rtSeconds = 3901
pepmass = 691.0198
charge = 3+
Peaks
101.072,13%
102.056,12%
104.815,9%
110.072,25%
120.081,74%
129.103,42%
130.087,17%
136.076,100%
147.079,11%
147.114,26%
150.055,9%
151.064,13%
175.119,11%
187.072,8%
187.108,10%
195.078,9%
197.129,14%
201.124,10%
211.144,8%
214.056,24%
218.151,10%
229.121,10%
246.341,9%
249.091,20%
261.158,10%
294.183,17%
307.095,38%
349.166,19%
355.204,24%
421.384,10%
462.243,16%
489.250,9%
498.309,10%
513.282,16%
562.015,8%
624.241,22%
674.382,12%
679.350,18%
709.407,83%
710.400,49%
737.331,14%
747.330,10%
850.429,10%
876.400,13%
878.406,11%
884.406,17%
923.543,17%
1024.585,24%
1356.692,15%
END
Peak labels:
110.07  imm H
120.08  imm F
129.10  y1-H2O
130.09  y1-NH3
136.08  imm Y
147.11  y1
201.12  internal DL-CO
211.14  internal IP
229.12  internal DL
249.09  b2
349.17  internal PNH
355.20  y6^2
498.31  y4
624.24  b5
709.41  y6
737.33  b6
884.41  b7
923.54  y8
1024.59  y9
Interpretation: TM(ox)LM(ox)DLFYTTIPNHLTK
Confidence: very high, 99%
Mods: oxidation on M2 and oxidation on M4 | Error: +10.1 ppm | Backbone bonds with an ion: 9 of 16 | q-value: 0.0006 | Neutral mass: 2070.038 Da | Residues the ladder does not order: T1-M2, L3-D5, T10-I11, P12-N13, H14-T16

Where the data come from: Source organism: Saccharomyces cerevisiae. Recorded for this sample: material: mitochondria; genotype: fmp40 deletion; method: Orbitrap Exploris 480, DDA positive mode. Cleavage enzyme: trypsin. Fragmentation mode: HCD.